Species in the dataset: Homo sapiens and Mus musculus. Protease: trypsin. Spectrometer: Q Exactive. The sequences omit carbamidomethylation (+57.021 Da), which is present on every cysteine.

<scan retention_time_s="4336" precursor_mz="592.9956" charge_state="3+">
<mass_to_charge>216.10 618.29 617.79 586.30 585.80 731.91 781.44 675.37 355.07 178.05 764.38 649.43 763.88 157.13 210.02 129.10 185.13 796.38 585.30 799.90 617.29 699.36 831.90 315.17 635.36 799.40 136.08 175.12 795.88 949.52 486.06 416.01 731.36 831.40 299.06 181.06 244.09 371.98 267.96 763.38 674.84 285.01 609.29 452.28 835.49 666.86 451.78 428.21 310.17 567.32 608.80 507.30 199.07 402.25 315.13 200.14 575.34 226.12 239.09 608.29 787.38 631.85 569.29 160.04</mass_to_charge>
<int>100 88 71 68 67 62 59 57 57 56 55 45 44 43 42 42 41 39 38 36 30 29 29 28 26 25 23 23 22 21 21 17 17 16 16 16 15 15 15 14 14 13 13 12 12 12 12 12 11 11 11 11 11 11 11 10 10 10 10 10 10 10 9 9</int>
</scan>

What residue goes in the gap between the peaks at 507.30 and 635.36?
With a residue mass of 128.06, glutamine (Q) matches the gap of 128.06.

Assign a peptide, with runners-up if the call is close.
SQVISNAKNTVQGFKR
Assignment confidence: firm, 99%
Lower-ranked matches: none close

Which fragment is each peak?
175.12 = y1, 199.07 = b2-NH3, 216.10 = b2, 315.17 = b3, 507.30 = y4, 631.85 = y11(2+), 635.36 = y5, 666.86 = y12-NH3(2+), 675.37 = y12(2+), 731.91 = y13(2+), 781.44 = y14(2+), 949.52 = y8

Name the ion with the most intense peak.
At m/z 216.10 the ion is b2, which denotes the first 2 residues (SQ), charge 1+.